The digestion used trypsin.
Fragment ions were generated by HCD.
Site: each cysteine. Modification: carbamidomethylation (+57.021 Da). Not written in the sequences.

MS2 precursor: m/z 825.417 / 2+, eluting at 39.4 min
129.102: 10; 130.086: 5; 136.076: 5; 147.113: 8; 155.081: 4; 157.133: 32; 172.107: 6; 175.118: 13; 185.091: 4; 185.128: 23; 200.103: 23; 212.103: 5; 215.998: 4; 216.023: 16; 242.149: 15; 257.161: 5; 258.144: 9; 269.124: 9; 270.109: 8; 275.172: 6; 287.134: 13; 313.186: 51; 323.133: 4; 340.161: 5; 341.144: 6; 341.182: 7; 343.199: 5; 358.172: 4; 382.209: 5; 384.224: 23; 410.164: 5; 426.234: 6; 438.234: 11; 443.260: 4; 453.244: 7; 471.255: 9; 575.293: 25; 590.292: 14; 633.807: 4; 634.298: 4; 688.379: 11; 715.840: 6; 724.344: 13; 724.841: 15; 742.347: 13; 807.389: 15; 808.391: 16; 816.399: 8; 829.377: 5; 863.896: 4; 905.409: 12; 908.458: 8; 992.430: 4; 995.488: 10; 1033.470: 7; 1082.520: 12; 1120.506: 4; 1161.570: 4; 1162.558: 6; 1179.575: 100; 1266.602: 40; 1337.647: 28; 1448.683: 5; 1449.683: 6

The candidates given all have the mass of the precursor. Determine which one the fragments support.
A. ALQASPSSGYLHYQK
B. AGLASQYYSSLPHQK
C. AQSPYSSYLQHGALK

Which one? A, ALQASPSSGYLHYQK.

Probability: 99%
Annotated peaks:
- y10, 1179.575
- b3, 313.186
- y11, 1266.602
- a2, 157.133
- y12, 1337.647
- y4, 575.293
- internal QA, 200.103
- b2, 185.128
- b4, 384.224
- y13-NH3++, 724.841
- internal LQ, 242.149
- y10++, 590.292
- y13-H2O++, 724.344
- internal QAS, 287.134
- y9, 1082.520
- y3, 438.234
- y5, 688.379
- y1-H2O, 129.102
- y8, 995.488
- y2-NH3, 258.144
- internal QAS-H2O, 269.124
- b5, 471.255
- y1, 147.113
- y7, 908.458
- b5-H2O, 453.244
- y2, 275.172
- y13-NH3 13C, 1449.683
- y10-NH3, 1162.558
- internal QA-CO, 172.107
- y2-H2O, 257.161
- y1-NH3, 130.086
- imm. Y, 136.076
- y13-NH3, 1448.683
- y11++, 633.807
- y10-H2O, 1161.570
- a5, 443.260
- internal SP, 185.091